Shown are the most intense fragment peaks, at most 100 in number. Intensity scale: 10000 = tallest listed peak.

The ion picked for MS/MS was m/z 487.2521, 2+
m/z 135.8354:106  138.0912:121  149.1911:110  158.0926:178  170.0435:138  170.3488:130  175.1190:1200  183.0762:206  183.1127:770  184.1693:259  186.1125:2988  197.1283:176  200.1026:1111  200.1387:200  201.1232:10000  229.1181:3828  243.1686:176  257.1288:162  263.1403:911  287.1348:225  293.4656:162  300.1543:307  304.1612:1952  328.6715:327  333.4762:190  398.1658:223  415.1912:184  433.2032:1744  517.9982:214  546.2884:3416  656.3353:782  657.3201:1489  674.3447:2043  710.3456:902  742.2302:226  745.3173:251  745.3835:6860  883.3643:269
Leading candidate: DLAQIEER
Conf.: 99%
Close rivals: none
Modified residues: none
Calculated mass: 972.4876 Da
Mass error: +2.1 ppm
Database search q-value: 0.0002
From protein: phosphoglucomutase (alpha-D-glucose-1,6-bisphosphate-dependent) (THSYN_06570, A0A2K8U4Y8)
Organism: Candidatus Thiodictyon
Neutral mass: 972.490 Da
Matched peaks: 175.1190 -> y1, 304.1612 -> y2, 433.2032 -> y3, 546.2884 -> y4, 674.3447 -> y5, 745.3835 -> y6, 229.1181 -> b2, 300.1543 -> b3, 158.0926 -> y1-NH3, 287.1348 -> y2-NH3, 415.1912 -> y3-H2O, 656.3353 -> y5-H2O, 657.3201 -> y5-NH3, 328.6715 -> y5-H2O^2, 201.1232 -> a2, 200.1026 -> AQ internal

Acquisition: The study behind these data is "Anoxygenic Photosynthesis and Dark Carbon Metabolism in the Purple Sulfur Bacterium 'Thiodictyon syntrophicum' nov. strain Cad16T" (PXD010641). Species of origin: Candidatus Thiodictyon syntrophicum str. Cad16. Recorded for this sample: strain: Cad16T; genome: GCA_002813775.1; material: cells from in situ dialysis bag culture; medium: autotrophic Pfennig's medium II; setting: Lake Cadagno chemocline, in situ. Enzymatic digestion was performed using trypsin. Which instrument and fragmentation? Q Exactive and HCD.